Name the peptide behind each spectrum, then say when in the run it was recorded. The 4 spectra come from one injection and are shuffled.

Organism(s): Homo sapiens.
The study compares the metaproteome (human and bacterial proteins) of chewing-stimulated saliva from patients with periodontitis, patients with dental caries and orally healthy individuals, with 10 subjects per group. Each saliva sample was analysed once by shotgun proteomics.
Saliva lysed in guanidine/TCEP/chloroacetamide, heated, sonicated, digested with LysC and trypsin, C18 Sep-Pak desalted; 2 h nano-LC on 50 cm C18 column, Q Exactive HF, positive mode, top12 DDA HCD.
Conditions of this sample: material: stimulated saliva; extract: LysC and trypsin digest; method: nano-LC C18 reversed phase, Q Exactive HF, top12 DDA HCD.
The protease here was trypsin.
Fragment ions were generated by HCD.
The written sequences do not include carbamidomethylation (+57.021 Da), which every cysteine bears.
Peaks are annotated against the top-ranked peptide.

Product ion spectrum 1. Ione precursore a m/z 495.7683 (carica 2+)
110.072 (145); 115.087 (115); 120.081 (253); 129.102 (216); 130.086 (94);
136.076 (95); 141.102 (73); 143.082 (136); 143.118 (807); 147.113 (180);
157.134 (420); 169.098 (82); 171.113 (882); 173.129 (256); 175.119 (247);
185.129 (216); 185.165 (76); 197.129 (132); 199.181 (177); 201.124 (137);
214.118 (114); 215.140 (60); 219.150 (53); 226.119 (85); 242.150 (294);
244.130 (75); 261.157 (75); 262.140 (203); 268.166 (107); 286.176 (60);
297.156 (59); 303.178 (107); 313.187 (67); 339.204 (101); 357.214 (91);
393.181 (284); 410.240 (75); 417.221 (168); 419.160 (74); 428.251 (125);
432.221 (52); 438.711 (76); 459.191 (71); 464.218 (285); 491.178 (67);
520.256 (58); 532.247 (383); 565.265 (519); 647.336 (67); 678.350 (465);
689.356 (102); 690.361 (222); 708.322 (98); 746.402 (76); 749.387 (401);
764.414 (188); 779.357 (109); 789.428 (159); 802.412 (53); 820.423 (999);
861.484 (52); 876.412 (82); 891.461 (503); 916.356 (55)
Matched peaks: 115.087 = int(AA-CO) | 129.102 = y(1)-H2O | 130.086 = y(1)-NH3 | 143.082 = int(AA) | 143.118 = a(2) | 147.113 = y(1) | 157.134 = int(AL-CO) | 171.113 = b(2) | 185.129 = int(AL) | 197.129 = int(LT-H2O) | 214.118 = int(AAA) | 215.140 = int(LT) | 242.150 = b(3) | 244.130 = y(2)-H2O | 262.140 = y(2) | 268.166 = int(ALT-H2O) | 286.176 = int(ALT) | 313.187 = b(4) | 357.214 = int(AALT) | 393.181 = y(3) | 419.160 = int(TAMD) | 464.218 = y(4) | 565.265 = y(5) | 678.350 = y(6) | 749.387 = y(7) | 802.412 = y(8)-H2O | 820.423 = y(8) | 891.461 = y(9)
Best hit: VAAALTAMDK
P(correct): 0.99
Next best: -
RT: 68.0 min

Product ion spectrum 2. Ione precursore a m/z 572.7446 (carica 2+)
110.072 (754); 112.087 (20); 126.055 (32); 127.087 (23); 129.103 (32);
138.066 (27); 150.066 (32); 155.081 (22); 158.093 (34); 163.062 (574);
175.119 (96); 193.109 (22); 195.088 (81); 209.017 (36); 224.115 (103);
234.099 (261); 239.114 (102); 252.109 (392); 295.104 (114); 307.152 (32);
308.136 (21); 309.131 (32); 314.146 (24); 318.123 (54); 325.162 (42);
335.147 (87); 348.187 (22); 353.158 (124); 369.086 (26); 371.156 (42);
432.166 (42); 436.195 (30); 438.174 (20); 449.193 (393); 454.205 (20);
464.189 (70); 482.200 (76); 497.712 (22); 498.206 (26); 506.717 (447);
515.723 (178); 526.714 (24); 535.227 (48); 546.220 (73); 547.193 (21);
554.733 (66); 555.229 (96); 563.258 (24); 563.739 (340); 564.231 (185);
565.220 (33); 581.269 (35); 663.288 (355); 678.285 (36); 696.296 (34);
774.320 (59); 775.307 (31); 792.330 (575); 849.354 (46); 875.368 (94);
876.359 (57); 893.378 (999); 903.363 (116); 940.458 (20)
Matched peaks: 110.072 = immonium H | 112.087 = immonium R-NH3 | 158.093 = y(1)-NH3 | 175.119 = y(1) | 195.088 = int(GH) | 224.115 = a(3) | 234.099 = b(3)-H2O | 239.114 = int(HT) | 252.109 = b(3) | 318.123 = y(2)-NH3 | 325.162 = a(4) | 335.147 = y(2) | 353.158 = b(4) | 432.166 = y(3)-NH3 | 449.193 = y(3) | 454.205 = a(5) | 464.189 = b(5)-H2O | 482.200 = b(5) | 506.717 = y(8)-H2O++ | 515.723 = y(8)++ | 535.227 = y(9)-H2O++ | 547.193 = y(4)-NH3 | 563.258 = b(6)-H2O | 563.739 = precursor-H2O++ | 564.231 = precursor-NH3++ | 581.269 = b(6) | 663.288 = y(5) | 678.285 = b(7)-H2O | 696.296 = b(7) | 774.320 = y(6)-H2O | 775.307 = y(6)-NH3 | 792.330 = y(6) | 875.368 = y(7)-H2O | 876.359 = y(7)-NH3 | 893.378 = y(7)
Best hit: GGHTEVDNCR
P(correct): 0.99
Next best: -
RT: 14.6 min

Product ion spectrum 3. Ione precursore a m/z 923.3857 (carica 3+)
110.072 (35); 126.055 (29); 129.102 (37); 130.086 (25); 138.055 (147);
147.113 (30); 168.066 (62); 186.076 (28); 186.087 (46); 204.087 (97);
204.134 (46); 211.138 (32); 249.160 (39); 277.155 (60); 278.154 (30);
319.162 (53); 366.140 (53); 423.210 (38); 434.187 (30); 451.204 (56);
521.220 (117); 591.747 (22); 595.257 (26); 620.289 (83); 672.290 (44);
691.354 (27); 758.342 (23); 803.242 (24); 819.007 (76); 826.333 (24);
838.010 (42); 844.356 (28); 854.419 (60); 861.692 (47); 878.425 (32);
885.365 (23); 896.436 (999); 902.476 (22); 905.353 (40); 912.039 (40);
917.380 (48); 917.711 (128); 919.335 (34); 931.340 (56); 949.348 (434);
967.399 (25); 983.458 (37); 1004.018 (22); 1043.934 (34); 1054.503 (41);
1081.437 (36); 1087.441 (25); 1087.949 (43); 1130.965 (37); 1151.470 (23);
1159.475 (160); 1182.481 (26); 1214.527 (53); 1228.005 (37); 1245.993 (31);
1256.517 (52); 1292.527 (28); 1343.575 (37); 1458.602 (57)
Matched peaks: 110.072 = immonium H | 129.102 = y(1)-H2O | 130.086 = y(1)-NH3 | 147.113 = y(1) | 186.087 = b(2) | 278.154 = y(2) | 423.210 = a(5) | 451.204 = b(5) | 591.747 = b(15)++ | 595.257 = b(7) | 672.290 = y(10)++ | 691.354 = y(5) | 838.010 = y(24)+++ | 844.356 = y(13)++ | 854.419 = y(6) | 861.692 = y(25)+++ | 885.365 = y(26)+++ | 917.380 = precursor-H2O+++ | 917.711 = precursor-NH3+++ | 949.348 = b(21)-NH3++ | 967.399 = b(13) | 983.458 = y(7) | 1043.934 = y(19)++ | 1054.503 = y(8) | 1081.437 = b(14) | 1087.441 = y(20)++ | 1087.949 = y(20)++ isotope | 1130.965 = y(21)++ | 1159.475 = y(22)++ | 1182.481 = b(15) | 1214.527 = y(9) | 1228.005 = y(23)++ | 1245.993 = b(25)++ | 1256.517 = y(24)++ | 1292.527 = b(16)-H2O | 1343.575 = y(10) | 1458.602 = y(11)
Best hit: NAAGHGSSGGGGGNTQDECAEYREQMK
P(correct): 0.99
Next best: -
RT: 37.7 min

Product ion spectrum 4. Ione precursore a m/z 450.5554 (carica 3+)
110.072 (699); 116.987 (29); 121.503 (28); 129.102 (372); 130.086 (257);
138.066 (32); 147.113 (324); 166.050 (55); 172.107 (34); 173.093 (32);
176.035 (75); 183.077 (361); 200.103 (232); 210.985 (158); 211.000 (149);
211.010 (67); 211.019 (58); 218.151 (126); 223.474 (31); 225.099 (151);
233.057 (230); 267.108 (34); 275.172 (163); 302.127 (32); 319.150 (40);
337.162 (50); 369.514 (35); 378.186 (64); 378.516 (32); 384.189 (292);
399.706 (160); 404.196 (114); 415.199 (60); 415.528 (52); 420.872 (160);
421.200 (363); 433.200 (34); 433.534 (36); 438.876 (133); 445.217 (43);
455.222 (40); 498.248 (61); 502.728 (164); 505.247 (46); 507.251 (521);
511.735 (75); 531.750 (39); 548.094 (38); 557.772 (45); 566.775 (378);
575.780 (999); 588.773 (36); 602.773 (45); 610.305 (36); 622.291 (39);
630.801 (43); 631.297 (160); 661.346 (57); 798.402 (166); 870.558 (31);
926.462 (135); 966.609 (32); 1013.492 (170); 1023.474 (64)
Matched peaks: 110.072 = immonium H | 129.102 = y(1)-H2O | 130.086 = y(1)-NH3 | 147.113 = y(1) | 172.107 = a(2) | 183.077 = b(2)-NH3 | 200.103 = b(2) | 225.099 = int(HS) | 319.150 = b(3)-H2O | 337.162 = b(3) | 384.189 = y(9)+++ | 399.706 = y(6)++ | 404.196 = y(3) | 455.222 = y(7)-NH3++ | 498.248 = y(8)-H2O++ | 505.247 = y(4) | 507.251 = y(8)++ | 566.775 = y(9)-H2O++ | 575.780 = y(9)++ | 630.801 = y(10)-H2O++ | 631.297 = y(10)-NH3++ | 661.346 = y(5) | 798.402 = y(6) | 926.462 = y(7) | 1013.492 = y(8)
Best hit: AQHSQHRTPCK
P(correct): 0.99
Next best: -
RT: 3.4 min